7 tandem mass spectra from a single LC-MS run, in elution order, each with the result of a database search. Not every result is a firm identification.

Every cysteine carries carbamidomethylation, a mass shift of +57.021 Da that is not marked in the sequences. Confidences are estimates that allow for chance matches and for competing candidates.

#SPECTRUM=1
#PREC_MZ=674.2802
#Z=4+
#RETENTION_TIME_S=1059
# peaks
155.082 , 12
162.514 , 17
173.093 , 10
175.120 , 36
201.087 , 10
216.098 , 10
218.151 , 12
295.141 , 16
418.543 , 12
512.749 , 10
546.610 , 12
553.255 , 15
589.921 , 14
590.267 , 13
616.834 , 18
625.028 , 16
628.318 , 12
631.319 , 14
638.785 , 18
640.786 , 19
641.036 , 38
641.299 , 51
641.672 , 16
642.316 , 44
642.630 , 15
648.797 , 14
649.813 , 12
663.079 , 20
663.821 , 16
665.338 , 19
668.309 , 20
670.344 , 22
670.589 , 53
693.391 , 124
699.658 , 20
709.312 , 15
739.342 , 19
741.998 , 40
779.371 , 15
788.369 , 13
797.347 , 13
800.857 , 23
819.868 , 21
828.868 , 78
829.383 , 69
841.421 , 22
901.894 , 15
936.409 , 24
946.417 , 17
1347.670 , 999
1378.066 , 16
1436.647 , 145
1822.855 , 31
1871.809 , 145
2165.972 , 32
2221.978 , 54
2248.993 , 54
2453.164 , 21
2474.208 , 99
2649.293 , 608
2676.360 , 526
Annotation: y1 +R at 175.120, y5 at 693.391, y8++ +SED at 512.749, y12 at 1436.647, y14++ +GY at 828.868, y16 +SQ at 1871.809, y16++ at 936.409, y18+++ +PQ at 699.658, b2 +EA at 201.087, y14-H2O++ at 819.868, y19-H3PO4 at 2165.972, a2 at 173.093
Proposed peptide: EAETS(ph)PQSQGYSGMHSEDHQRPR [0.75]; alternatively EAET(ph)SPQSQGYSGMHSEDHQRPR [0.15]

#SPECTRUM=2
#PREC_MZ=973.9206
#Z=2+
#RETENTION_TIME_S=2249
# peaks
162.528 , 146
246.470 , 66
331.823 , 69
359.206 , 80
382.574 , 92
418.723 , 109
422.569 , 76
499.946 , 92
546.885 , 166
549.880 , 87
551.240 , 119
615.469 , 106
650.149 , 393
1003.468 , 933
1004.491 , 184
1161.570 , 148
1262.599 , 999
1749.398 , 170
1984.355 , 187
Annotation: y3 +PSR at 359.206, y11 at 1003.468, y13 +SA at 1161.570, y14 +T at 1262.599
Proposed peptide: TS(ph)SESITSAPASSASGSPSR [0.20]; alternatively TSS(ph)ESITSAPASSASGSPSR [0.20]; alternatively TSSES(ph)ITSAPASSASGSPSR [0.10]; alternatively T(ph)SSESITSAPASSASGSPSR [0.10]

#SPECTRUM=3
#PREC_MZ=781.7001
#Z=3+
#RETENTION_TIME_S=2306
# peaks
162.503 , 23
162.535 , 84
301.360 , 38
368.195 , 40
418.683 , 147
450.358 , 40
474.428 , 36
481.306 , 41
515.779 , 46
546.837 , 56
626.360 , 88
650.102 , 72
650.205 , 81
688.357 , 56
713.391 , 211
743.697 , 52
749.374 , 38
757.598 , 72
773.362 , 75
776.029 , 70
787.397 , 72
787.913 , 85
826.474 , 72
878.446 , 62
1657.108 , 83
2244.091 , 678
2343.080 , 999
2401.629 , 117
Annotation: y6 at 626.360, y7 +S at 713.391, y8 +L at 826.474, y14++ at 688.357, y16++ +PT at 787.397, precursor-NH3+++ at 776.029, precursor at 2343.080
Proposed peptide: SCNKLS(ph)PTSGGPNHLSPAVSPR [0.75]; alternatively S(ph)CNKLSPTSGGPNHLSPAVSPR [0.15]

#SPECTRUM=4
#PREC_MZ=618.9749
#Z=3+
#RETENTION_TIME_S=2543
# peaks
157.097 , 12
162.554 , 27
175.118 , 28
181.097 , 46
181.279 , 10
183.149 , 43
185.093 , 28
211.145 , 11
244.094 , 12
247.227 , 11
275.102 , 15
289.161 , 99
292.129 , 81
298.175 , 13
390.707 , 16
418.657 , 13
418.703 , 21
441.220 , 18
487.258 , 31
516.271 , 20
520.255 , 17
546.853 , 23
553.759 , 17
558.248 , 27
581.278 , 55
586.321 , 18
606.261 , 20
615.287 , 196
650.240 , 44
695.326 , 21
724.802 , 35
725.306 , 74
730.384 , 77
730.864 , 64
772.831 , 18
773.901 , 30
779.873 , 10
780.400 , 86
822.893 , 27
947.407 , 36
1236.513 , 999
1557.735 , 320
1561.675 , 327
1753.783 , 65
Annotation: y1 +R at 175.118, y3 +EH at 441.220, y6 +PEL at 780.400, y6++ at 390.707, y7 +S(ph) at 947.407, y12++ at 695.326, y14 +PA at 1557.735, y15++ +S at 822.893, y16+++ +P at 581.278, b2 +LP at 211.145, b3 +S at 298.175, y14-H3PO4++ at 730.384, y15-H3PO4++ at 773.901, a2 at 183.149, precursor-H3PO4+++ at 586.321
Proposed peptide: LPSPAGSVKAS(ph)PELEHR [0.85]

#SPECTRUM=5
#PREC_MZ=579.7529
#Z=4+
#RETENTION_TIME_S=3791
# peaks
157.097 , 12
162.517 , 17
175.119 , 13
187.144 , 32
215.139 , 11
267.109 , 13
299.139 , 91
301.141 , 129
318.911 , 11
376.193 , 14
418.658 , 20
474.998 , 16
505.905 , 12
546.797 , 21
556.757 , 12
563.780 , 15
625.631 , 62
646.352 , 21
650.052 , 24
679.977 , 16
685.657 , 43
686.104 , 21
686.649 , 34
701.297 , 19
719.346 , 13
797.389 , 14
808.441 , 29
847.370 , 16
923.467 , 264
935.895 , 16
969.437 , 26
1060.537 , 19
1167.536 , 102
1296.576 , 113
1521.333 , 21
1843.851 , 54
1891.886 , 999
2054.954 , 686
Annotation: y1 +R at 175.119, y4 +GSG at 376.193, y7 +RLY at 808.441, y8 +D at 923.467, y10 +ED at 1167.536, y11 +E at 1296.576, y17-H3PO4 at 1891.886, y18-H3PO4 at 2054.954, a2 at 299.139
Proposed peptide: YYGS(ph)REALEEDDRLYGSGR [0.85]; alternatively YY(ph)GSREALEEDDRLYGSGR [0.10]

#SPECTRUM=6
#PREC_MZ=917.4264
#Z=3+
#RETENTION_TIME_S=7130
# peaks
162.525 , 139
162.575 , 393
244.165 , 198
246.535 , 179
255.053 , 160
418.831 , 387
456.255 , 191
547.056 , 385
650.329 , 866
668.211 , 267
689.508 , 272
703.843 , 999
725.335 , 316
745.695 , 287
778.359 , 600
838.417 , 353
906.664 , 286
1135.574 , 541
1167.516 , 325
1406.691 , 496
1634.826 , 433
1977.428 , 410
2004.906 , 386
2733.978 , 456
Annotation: y2 +PK at 244.165, y6 at 725.335, y7 +L at 838.417, y10 +PTV at 1135.574, y13 +PSS at 1406.691, y13++ at 703.843
Proposed peptide: (pyro)-QNLEKT(ph)PPQTGSPSSPTVLSCFSPK [0.40]; alternatively (pyro)-QNLEKTPPQTGS(ph)PSSPTVLSCFSPK [0.15]

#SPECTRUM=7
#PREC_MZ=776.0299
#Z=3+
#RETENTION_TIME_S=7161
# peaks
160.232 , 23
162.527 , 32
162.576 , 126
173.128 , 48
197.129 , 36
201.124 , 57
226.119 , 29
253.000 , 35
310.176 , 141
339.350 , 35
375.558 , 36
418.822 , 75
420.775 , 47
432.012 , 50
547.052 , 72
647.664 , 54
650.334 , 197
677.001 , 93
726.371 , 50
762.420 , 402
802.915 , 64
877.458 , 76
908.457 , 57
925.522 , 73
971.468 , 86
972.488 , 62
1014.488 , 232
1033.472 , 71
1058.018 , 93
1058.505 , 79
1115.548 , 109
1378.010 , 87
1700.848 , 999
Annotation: y2 +YK at 310.176, y7 at 762.420, y8 +D at 877.458, y9 +H at 1014.488, y10 +T at 1115.548, y15 at 1700.848, b2 +IS at 201.124, y18-NH3++ at 971.468, y20-H3PO4++ at 1058.018, a2 at 173.128
Proposed peptide: ISS(ph)GSNPFLDITHDPNAAVYK [0.50]; alternatively ISSGS(ph)NPFLDITHDPNAAVYK [0.35]

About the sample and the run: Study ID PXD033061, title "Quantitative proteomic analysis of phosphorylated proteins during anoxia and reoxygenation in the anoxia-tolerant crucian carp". The sample was taken from Carassius carassius. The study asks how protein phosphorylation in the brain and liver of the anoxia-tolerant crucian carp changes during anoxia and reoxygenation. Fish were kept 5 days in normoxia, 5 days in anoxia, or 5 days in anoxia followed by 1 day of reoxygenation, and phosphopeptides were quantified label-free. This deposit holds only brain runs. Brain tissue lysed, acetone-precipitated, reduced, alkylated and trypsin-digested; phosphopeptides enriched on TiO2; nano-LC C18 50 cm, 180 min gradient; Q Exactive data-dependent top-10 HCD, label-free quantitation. The sample: material: brain; extract: phosphopeptides (TiO2 enrichment). Proteolytic enzyme: trypsin. Tandem mass spectra were obtained on Q Exactive.